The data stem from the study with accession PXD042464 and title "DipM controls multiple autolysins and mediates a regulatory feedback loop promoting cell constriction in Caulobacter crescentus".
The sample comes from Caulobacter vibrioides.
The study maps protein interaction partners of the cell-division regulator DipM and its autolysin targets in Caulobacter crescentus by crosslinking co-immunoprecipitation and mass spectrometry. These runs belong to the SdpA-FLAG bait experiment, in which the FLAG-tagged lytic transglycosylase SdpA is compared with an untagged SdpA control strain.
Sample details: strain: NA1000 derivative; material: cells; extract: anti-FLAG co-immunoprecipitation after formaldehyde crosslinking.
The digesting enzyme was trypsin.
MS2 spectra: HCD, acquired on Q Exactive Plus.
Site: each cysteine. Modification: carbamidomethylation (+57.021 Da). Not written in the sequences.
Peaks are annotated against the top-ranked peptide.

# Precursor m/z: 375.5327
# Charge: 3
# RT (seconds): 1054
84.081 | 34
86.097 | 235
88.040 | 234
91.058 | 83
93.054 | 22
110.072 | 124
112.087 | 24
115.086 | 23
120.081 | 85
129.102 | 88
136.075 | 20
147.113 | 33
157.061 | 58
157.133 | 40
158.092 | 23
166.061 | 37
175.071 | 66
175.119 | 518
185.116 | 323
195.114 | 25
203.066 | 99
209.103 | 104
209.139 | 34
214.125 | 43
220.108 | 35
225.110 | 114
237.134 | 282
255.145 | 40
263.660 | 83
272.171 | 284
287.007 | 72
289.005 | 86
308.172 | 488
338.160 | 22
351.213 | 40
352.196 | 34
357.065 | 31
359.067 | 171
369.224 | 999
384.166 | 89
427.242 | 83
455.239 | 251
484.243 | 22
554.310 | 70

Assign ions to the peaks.
| m/z | ion |
|---|---|
| 175.119 | y1 |
| 272.171 | y2 |
| 369.224 | y3 |
| 185.116 | y3++ |
| 237.134 | b2 |
| 308.172 | b3 |
| 455.239 | b4 |
| 554.310 | b5 |
| 158.092 | y1-NH3 |
| 255.145 | y2-NH3 |
| 351.213 | y3-H2O |
| 352.196 | y3-NH3 |
| 209.139 | a2 |
| 427.242 | a4 |
| 175.071 | int SD-CO |
| 195.114 | int PP |
| 203.066 | int SD |
| 209.103 | int HA |
| 88.040 | imm. D |
| 110.072 | imm. H |
| 112.087 | imm. R-NH3 |
| 120.081 | imm. F |

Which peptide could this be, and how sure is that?
VHAFVSDPPR
Estimated confidence: 99%

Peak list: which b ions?
b2, b3, b4 and b5.

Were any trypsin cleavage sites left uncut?
The peptide contains none.

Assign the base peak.
Identity of m/z 369.224: y3 - the last 3 residues (PPR), charge 1+.

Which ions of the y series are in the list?
y1, y2 and y3.